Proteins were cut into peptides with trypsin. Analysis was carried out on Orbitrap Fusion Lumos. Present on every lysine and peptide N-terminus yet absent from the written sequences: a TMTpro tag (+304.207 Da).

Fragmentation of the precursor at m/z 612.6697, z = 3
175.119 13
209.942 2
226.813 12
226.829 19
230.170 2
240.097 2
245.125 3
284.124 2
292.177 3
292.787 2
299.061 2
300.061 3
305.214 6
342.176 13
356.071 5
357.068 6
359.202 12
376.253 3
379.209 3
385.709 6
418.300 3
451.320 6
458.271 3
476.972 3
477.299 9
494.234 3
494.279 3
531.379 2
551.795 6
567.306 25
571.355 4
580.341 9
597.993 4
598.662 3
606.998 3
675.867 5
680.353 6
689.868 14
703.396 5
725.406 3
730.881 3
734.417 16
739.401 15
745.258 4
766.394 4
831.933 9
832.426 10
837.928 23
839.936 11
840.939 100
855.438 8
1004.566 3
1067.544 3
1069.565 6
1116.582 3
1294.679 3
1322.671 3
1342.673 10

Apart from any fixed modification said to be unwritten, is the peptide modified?
No, there is none to report.

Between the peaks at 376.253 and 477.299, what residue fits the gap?
Subtraction gives 101.046, which matches the residue mass of threonine (T) (101.048).

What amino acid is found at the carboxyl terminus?
Arginine [R].

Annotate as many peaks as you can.
y1 = 175.119; y2-NH3 = 245.125; internal-PEG = 284.124; intact tag = 305.214; y3-NH3 = 342.176; y3 = 359.202; b1 = 376.253; y4 = 458.271; b2 = 477.299; b7^2 = 494.279; b8^2 = 551.795; y10^2 = 567.306; y5 = 571.355; p-NH3^3 = 606.998; y12^2 = 680.353; b10^2 = 689.868; b4 = 703.396; y13^2 = 730.881; y6 = 734.417; b11^2 = 739.401; y7-NH3 = 832.426; y10-NH3 = 1116.582; y12-NH3 = 1342.673

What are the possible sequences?
ATPEGARDYLVPSR
Reliability: 99%
Next best: none close

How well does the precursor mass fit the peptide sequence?
Calc. m/z 612.6693, error +0.6 ppm.

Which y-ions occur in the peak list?
y1, y3, y4, y5, y6, y10, y12 and y13.

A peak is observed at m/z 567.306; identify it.
m/z: 567.306 | Ion: y10^2 | Description: the last 10 residues (GARDYLVPSR), charge 2+